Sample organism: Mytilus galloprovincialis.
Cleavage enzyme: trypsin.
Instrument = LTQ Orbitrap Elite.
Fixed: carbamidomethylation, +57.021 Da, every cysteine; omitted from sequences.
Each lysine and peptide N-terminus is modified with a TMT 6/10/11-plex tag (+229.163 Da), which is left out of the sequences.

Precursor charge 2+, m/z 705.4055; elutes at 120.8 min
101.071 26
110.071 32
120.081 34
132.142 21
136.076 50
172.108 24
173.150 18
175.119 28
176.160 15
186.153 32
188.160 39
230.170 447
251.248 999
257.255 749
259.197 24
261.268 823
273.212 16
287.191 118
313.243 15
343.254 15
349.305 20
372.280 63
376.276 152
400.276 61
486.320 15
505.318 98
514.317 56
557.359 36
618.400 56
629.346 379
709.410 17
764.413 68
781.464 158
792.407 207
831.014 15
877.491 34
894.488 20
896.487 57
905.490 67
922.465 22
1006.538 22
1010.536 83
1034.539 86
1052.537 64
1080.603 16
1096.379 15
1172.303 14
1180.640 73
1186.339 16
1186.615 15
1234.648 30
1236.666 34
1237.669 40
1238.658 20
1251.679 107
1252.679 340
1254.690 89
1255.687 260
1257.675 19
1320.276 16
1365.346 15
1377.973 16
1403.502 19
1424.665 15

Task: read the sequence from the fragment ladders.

For the precursor at m/z 705.4055 in charge state 2+, the neutral mass is 1408.796 Da.

y ladder, starting at 19.018 for water plus a proton, read from the C-terminus:
y1 376.276: +357.258 = K(+229.16)
y2 505.318: +129.042 = E
y3 618.400: +113.082 = L/I
y4 781.464: +163.064 = Y
y5 896.487: +115.023 = D
y6 1010.536: +114.049 = N
The gap from the last y ion to the whole peptide (MH+) is 399.27, which corresponds to maybe A + V, or G + L/I, after taking off the terminal +229.16; order not shown

b fragments, read from the N-terminus, starting with one proton (1.007):
b1 287.191: +286.184 = G with the terminal +229.16
b2 400.276: +113.085 = L/I
b3 514.317: +114.041 = N
b4 629.346: +115.029 = D
b5 792.407: +163.061 = Y
b6 905.490: +113.083 = L/I
b7 1034.539: +129.049 = E
Step from the last b ion to MH+ less water: 357.25 = K(+229.16)

Result: GLNDYLEK, 1408.797 Da (calculated). Telling L from I takes more than these masses.

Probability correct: 99%
Assigned peaks:
| m/z | ion |
|---|---|
| 136.076 | imm(Y) |
| 230.170 | tag ion |
| 259.197 | a1 |
| 287.191 | b1 |
| 372.280 | a2 |
| 376.276 | y1 |
| 400.276 | b2 |
| 486.320 | a3 |
| 505.318 | y2 |
| 514.317 | b3 |
| 618.400 | y3 |
| 629.346 | b4 |
| 764.413 | a5 |
| 781.464 | y4 |
| 792.407 | b5 |
| 877.491 | a6 |
| 896.487 | y5 |
| 905.490 | b6 |
| 1006.538 | a7 |
| 1010.536 | y6 |
| 1034.539 | b7 |